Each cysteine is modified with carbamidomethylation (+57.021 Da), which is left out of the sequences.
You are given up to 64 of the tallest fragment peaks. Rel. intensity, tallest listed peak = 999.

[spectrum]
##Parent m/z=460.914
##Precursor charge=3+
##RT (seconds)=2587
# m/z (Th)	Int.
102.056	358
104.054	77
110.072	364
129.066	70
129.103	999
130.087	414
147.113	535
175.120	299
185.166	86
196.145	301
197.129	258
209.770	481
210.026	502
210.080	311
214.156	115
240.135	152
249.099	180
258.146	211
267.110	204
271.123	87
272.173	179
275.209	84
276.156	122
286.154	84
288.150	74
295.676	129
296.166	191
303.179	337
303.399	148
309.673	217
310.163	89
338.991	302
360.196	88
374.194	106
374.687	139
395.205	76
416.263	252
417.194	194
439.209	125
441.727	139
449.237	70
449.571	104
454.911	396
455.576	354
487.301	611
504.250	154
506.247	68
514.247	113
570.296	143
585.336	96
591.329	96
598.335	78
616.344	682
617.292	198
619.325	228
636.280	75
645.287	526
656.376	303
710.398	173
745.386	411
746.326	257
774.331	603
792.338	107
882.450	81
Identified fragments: 616.344 -> y5, 487.301 -> y4, 745.386 -> y6, 454.911 -> parent-H2O+++, 110.072 -> imm(H), 102.056 -> imm(E), 303.179 -> y2, 175.120 -> y1, 416.263 -> y3, 619.325 -> b5-NH3, 309.673 -> b5-H2O++, 570.296 -> y9++, 441.727 -> y7++, 374.687 -> b6-NH3++, 439.209 -> b7-NH3++, 214.156 -> a2, 374.194 -> b6-H2O++, 310.163 -> b5-NH3++, 286.154 -> y2-NH3, 882.450 -> y7, 598.335 -> y5-H2O, 395.205 -> int. KEH, 506.247 -> y8++
Sequence: QIKEHEEAIQR
Posterior probability: 99%
Calculated mass: 1379.7157 Da; Share of listed intensity explained: 36%; Bonds covered: 9 of 10; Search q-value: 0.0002; Protein: ATP synthase F1 subunit epsilon (BcDNA:RE33866, Q0E8X8); Location: 87-97; Observed mass: 1379.720 Da; Specificity: one end was not made by the enzyme; Order taken from the database: Q1-I2

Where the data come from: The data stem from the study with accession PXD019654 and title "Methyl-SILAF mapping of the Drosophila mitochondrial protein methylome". Source organism: Drosophila melanogaster. Peptides were produced with trypsin as the protease. Fragmented using HCD.